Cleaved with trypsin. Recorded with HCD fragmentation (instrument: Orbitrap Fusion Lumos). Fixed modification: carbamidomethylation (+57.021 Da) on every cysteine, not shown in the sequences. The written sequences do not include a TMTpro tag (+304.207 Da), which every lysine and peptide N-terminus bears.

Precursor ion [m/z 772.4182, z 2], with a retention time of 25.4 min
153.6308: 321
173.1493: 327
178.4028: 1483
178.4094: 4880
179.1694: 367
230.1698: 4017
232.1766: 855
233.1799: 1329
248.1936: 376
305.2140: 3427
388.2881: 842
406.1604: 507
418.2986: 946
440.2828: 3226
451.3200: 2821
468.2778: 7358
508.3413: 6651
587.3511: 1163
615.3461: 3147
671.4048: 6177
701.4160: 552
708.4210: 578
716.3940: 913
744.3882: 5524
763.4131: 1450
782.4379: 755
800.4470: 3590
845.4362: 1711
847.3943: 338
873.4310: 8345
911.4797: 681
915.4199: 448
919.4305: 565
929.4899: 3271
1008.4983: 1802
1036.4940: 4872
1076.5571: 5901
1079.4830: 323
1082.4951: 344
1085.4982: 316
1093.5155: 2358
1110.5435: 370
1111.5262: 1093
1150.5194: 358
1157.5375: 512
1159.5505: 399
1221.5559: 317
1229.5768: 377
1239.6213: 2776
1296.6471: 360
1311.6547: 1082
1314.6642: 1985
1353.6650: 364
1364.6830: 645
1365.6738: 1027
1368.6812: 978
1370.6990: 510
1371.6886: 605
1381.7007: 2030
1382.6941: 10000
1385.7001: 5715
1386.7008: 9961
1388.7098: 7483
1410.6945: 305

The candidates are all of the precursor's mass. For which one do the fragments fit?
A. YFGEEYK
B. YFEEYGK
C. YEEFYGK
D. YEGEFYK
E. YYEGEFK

B, sequence YFEEYGK.

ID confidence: 0.99
Assignments:
- 873.4310: b4
- 468.2778: b1
- 508.3413: y2
- 671.4048: y3
- 1076.5571: y6
- 744.3882: b3
- 1036.4940: b5
- 800.4470: y4
- 305.2140: whole tag
- 929.4899: y5
- 440.2828: a1
- 615.3461: b2
- 451.3200: y1
- 1093.5155: b6
- 1008.4983: a5
- 845.4362: a4
- 763.4131: parent-H2O²⁺
- 587.3511: a2
- 716.3940: a3
- 782.4379: y4-H2O
- 911.4797: y5-H2O
- 406.1604: internal FEE